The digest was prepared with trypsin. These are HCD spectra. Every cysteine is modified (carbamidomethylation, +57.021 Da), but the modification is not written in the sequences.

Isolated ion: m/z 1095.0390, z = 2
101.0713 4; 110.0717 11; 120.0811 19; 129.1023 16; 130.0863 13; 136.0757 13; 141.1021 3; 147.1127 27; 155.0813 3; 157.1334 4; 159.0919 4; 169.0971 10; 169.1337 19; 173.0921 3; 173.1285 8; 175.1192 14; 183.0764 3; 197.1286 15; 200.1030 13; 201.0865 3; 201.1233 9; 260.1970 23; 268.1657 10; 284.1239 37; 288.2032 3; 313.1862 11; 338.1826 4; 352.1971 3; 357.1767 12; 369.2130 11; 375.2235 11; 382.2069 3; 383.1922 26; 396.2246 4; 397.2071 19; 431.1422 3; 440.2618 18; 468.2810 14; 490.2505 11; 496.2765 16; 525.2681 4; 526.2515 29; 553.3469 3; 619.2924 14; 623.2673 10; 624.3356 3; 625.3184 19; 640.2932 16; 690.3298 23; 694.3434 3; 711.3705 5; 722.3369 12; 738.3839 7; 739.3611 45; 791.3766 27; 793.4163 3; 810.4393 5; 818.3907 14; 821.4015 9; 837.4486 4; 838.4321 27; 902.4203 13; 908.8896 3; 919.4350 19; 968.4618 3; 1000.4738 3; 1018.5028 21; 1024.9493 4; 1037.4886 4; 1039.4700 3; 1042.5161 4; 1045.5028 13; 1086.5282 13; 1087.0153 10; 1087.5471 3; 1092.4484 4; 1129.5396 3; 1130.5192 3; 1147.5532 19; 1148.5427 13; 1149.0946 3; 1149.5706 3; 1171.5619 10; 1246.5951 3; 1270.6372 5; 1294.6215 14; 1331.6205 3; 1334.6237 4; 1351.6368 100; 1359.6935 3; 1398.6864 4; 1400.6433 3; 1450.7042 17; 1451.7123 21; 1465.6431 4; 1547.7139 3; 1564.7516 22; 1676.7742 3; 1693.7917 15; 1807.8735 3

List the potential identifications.
VPAN[Deamidated]LENVGFEVQTAEDDLK, 90%

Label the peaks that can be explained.
y12 at 1351.6368, b7 at 739.3611, PAN[Deamidated] internal at 284.1239, PAN[Deamidated]LE internal at 526.2515, y7 at 791.3766, b8 at 838.4321, y1 at 147.1127, b4 at 383.1922, y2 at 260.1970, y6 at 690.3298, y14 at 1564.7516, y9 at 1018.5028, y13 13C at 1451.7123, y8 at 919.4350, imm(F) at 120.0811, b6 at 625.3184, PAN[Deamidated]L internal at 397.2071, a2 at 169.1337, y10 at 1147.5532, y13 at 1450.7042, y1-H2O at 129.1023, b5 at 496.2765, PAN[Deamidated]LEN internal at 640.2932, b2 at 197.1286, y15 at 1693.7917, y11 at 1294.6215, a5 at 468.2810, y5 at 619.2924, y1-NH3 at 130.0863, y19²⁺ at 1045.5028, p-NH3²⁺ at 1086.5282, LEN internal at 357.1767, b7-NH3 at 722.3369, y3 at 375.2235, y4 at 490.2505, PA internal at 169.0971, b3 at 268.1657, b11 at 1171.5619, b8-NH3 at 821.4015, a7 at 711.3705, a8 at 810.4393, b12 at 1270.6372, imm(Q) at 101.0713, b10 at 1042.5161, b13 at 1398.6864, y10-NH3 at 1130.5192, PA-CO internal at 141.1021, y14-NH3 at 1547.7139, y10-H2O at 1129.5396, AE-H2O internal at 183.0764, AE internal at 201.0865, AEDD internal at 431.1422, TA internal at 173.0921, TA-H2O internal at 155.0813, y15-NH3 at 1676.7742

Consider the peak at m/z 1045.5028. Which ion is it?
m/z: 1045.5028 | Ion: y19²⁺ | Description: the last 19 residues (PANLENVGFEVQTAEDDLK), charge 2+